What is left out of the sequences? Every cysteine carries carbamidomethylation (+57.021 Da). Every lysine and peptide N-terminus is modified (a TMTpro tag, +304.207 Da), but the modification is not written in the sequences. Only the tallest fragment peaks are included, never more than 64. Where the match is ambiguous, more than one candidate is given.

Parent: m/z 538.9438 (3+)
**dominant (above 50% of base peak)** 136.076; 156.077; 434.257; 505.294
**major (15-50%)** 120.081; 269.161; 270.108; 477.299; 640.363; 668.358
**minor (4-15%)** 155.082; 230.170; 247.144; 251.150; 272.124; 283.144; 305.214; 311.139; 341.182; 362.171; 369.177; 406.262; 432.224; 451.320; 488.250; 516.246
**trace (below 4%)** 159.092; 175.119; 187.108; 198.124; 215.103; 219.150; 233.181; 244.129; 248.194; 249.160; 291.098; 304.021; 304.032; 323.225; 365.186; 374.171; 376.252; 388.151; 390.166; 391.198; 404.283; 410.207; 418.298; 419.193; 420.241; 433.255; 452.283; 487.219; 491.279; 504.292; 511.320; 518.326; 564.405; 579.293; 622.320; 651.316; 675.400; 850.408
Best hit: EAYPGDVFYLH 0.99
Mods: only the fixed ones; Molecular formula: C71[13C]7H108N14[15N]2O21; Calculated mass: 1613.8050 Da; Share of listed intensity explained: 85%; Backbone bonds with an ion: 8 of 10; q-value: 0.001; Neutral mass: 1613.810 Da; Order taken from the database: G5-V7
What each peak is: imm. F at 120.081, imm. Y at 136.076, internal PG at 155.082, y1 at 156.077, internal DV-CO at 187.108, internal DV at 215.103, internal VF-CO at 219.150, internal VF at 247.144, y2-H2O at 251.150, y2 at 269.161, internal PGD at 270.108, internal GDV at 272.124, internal FY-CO at 283.144, intact tag at 305.214, internal FY at 311.139, internal DVF at 362.171, internal PGDV at 369.177, a1 at 406.262, internal VFY at 410.207, internal GDVF at 419.193, y3 at 432.224, b1 at 434.257, a2 at 477.299, b2 at 505.294, internal PGDVF at 516.246, y4 at 579.293, a3 at 640.363, b3 at 668.358, y7 at 850.408

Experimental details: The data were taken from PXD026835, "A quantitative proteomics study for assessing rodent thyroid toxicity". Taxon: Rattus norvegicus. Sample details: strain: Wistar (RjHan:WI), male; material: liver; fraction: 1. Peptides were generated by digestion with trypsin. How were the spectra acquired? On Q Exactive HF, using HCD.